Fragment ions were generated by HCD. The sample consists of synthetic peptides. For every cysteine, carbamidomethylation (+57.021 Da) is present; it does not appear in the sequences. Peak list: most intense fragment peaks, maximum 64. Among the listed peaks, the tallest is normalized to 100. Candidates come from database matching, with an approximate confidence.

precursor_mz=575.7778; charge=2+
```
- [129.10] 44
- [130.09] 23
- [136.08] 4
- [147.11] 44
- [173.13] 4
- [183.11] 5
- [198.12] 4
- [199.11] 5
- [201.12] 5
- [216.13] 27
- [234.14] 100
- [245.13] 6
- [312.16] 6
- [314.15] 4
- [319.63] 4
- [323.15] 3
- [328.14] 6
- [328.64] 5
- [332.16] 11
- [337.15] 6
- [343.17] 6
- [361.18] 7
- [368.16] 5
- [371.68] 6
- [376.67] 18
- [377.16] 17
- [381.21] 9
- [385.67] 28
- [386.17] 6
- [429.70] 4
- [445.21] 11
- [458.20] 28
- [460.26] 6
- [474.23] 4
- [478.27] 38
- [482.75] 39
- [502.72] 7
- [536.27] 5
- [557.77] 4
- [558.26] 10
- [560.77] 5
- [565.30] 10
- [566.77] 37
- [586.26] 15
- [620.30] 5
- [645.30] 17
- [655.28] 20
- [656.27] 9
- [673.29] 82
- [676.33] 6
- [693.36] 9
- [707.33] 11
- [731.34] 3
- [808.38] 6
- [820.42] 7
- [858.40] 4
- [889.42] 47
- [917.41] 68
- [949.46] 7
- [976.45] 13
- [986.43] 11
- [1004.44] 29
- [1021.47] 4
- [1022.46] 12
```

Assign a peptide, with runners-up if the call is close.
ADRDQSPFSK
P(correct): 99%

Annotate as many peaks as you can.
129.10 is y1-H2O; 130.09 is y1-NH3; 147.11 is y1; 216.13 is y2-H2O; 234.14 is y2; 245.13 is int PF; 314.15 is int SPF-H2O; 328.14 is b6-H2O^2; 328.64 is b6-NH3^2; 332.16 is int SPF; 337.15 is b6^2; 343.17 is b3; 376.67 is b7-H2O^2; 377.16 is b7-NH3^2; 381.21 is y3; 385.67 is b7^2; 458.20 is b4; 460.26 is y4-H2O; 474.23 is y8-NH3^2; 478.27 is y4; 482.75 is y8^2; 502.72 is b9^2; 558.26 is a5; 565.30 is y5; 566.77 is precursor-H2O^2; 586.26 is b5; 645.30 is a6; 655.28 is b6-H2O; 673.29 is b6; 676.33 is y6-NH3; 693.36 is y6; 808.38 is y7; 889.42 is a8; 917.41 is b8; 976.45 is a9; 986.43 is b9-H2O; 1004.44 is b9

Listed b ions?
b3, b4, b5, b6, b7, b8 and b9.